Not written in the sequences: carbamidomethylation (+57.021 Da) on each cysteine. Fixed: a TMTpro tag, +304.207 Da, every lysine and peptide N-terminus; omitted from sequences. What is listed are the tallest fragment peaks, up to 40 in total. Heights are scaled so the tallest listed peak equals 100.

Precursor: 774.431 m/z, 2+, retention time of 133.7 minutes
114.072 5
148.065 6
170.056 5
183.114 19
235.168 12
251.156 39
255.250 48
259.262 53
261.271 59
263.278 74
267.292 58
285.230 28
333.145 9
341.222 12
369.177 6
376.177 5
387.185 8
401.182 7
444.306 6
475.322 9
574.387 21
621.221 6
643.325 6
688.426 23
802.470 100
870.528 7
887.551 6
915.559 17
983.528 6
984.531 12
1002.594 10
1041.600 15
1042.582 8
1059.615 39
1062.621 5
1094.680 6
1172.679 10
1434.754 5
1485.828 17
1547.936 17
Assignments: y3 +EEV at 376.18, b2 +LG at 475.32, b3 +V at 574.39, b4 +N at 688.43, b5 +N at 802.47, b6 +I at 915.56, b7 +S at 1002.59, b8 +G at 1059.62, b9 +I at 1172.68, b8-H2O at 1041.60, b8-NH3 at 1042.58, int(SGIE) at 387.19
Rank 1: LGVNNISGIEEV, probability 99%
Molecular formula: C61[13C]7H115N15[15N]2O23
Calculated monoisotopic mass: 1546.8527 Da
Bond coverage: 8 of 11
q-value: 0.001
Measured neutral mass: 1546.847 Da
Residues whose order the peaks leave open: L1-G2, E10-V12

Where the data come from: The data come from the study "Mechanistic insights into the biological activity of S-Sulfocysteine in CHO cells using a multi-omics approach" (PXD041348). The origin of the sample is Cricetulus griseus. Digested with trypsin. What were the spectra measured on? timsTOF Pro.